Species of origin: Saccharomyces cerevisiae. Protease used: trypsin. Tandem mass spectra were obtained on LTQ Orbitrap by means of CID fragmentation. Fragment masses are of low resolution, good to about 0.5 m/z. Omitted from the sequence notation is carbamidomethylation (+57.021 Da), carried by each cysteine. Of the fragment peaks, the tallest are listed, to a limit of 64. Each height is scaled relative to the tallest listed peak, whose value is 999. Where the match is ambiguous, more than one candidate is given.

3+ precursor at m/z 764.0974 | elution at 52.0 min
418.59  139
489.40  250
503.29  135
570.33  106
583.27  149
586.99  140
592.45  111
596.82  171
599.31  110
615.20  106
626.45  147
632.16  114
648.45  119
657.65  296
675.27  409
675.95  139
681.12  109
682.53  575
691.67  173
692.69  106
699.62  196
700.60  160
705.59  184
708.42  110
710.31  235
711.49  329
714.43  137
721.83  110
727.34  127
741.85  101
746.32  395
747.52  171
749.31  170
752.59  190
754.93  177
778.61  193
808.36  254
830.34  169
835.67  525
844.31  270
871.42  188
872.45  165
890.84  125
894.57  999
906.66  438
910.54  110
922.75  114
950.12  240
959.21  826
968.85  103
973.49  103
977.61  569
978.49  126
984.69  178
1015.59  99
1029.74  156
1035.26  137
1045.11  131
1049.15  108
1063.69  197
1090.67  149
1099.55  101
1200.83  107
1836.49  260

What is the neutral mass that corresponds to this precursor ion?
Computed: 2289.270 Da. Method: (m/z − 1.00728) × 3.

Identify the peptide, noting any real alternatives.
SASKETAPVIDTLAAGYGKILGK
Posterior probability: 0.99

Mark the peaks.
y7	778.61
y8 +G	835.67
y8++	418.59
y9 +A	906.66
y10 +A	977.61
y10++	489.40
y11 +L	1090.67
y17++	844.31
y18++ +T	894.57
y19++ +E	959.21
y20+++ +K	682.53
y21+++ +S	711.49
b5	503.29
b7 +TA	675.27
b9 +PV	871.42
b10 +I	984.69
b11 +D	1099.55
b12 +T	1200.83
b13++ +L	657.65
b13-H2O++	648.45
b21-H2O++	1035.26
b22-H2O++	1063.69
y12++ or y18+++	596.82
y10 13C	978.49

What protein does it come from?
Large ribosomal subunit protein uL15 (RPL28, P02406), residues 93 to 115.

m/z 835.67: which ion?
The ion at m/z 835.67 is y8, corresponding to the last 8 residues (GYGKILGK), charge 1+.

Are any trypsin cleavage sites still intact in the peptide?
2 skipped, after K4 and K19.